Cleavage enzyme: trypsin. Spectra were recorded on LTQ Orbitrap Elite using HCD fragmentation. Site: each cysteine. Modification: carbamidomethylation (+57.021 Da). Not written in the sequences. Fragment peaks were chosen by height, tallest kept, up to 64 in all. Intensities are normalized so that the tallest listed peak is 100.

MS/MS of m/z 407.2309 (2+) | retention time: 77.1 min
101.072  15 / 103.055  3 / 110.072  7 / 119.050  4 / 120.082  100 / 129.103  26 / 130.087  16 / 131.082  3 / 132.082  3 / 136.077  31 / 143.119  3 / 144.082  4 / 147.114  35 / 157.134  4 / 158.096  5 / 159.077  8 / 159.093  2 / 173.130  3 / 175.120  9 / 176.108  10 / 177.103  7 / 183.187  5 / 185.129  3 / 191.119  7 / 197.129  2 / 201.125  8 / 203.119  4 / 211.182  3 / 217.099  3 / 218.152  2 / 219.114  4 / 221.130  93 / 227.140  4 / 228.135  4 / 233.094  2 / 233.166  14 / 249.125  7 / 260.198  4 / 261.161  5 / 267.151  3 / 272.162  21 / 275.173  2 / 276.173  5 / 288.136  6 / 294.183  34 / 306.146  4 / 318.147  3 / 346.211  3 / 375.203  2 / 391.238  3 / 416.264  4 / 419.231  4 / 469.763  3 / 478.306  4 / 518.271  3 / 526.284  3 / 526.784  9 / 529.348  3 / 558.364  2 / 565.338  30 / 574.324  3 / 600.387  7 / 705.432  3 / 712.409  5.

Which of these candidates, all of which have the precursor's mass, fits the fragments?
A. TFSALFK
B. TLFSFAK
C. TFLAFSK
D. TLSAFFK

TFSALFK (A). Matched b and y ions stand at 6 for A, 3 for B, 4 for C and 3 for D.

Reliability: 95%
Interpreted peaks:
imm F	120.082
y1-H2O	129.103
y1-NH3	130.087
int SA-CO	131.082
y1	147.114
int AL-CO	157.134
int SA	159.077
int AL	185.129
a2	221.130
int LF-CO	233.166
b2	249.125
int LF	261.161
int SAL	272.162
y2-H2O	276.173
int FSA-H2O	288.136
y2	294.183
int FSA	306.146
b3-H2O	318.147
int FSAL	419.231
y4	478.306
y5	565.338
y6	712.409